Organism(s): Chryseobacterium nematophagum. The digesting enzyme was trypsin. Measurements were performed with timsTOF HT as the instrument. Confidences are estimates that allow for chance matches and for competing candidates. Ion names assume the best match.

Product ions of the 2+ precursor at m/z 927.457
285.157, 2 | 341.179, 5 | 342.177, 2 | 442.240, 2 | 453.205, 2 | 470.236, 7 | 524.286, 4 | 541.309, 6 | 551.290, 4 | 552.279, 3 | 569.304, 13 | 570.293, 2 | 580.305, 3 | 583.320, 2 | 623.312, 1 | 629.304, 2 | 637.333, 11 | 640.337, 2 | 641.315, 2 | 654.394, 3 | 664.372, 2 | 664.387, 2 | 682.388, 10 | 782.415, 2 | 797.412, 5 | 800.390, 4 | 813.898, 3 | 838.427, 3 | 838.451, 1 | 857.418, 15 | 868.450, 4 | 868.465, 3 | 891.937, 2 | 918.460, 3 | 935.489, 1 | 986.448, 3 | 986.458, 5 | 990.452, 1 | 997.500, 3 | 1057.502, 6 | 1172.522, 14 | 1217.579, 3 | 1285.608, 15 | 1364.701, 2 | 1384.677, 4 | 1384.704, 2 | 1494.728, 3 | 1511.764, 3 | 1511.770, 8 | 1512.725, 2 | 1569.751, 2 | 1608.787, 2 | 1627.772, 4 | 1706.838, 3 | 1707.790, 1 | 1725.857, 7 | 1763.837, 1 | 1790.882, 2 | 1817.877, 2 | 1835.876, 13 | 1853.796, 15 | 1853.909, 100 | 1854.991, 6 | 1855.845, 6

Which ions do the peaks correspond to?
580.305,y5
637.333,y6
800.390,y7
857.418,y8
986.458,y9
1057.502,y10
1172.522,y11
1285.608,y12
1384.677,y13
1512.725,y14
1569.751,y15
813.898,y16^2
1725.857,y17
891.937,y18^2
285.157,b4
342.177,b5
470.236,b6
569.304,b7
682.388,b8
797.412,b9
868.450,b10
997.500,b11
1217.579,b13
1707.790,b18
1494.728,y14-H2O
1608.787,y16-H2O
453.205,b6-NH3
551.290,b7-H2O
552.279,b7-NH3
664.372,b8-H2O
442.240,a6
541.309,a7
654.394,a8
918.460,p-H2O^2
1853.909,p

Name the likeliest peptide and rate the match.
{"AGVGGQVLDAEGYGSQFAK": "99%"}

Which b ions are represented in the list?
b4, b5, b6, b7, b8, b9, b10, b11, b13 and b18.

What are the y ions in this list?
y5, y6, y7, y8, y9, y10, y11, y12, y13, y14, y15, y16, y17 and y18.

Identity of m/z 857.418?
The ion observed at m/z 857.418 is y8. It represents the last 8 residues (GYGSQFAK), charge 1+.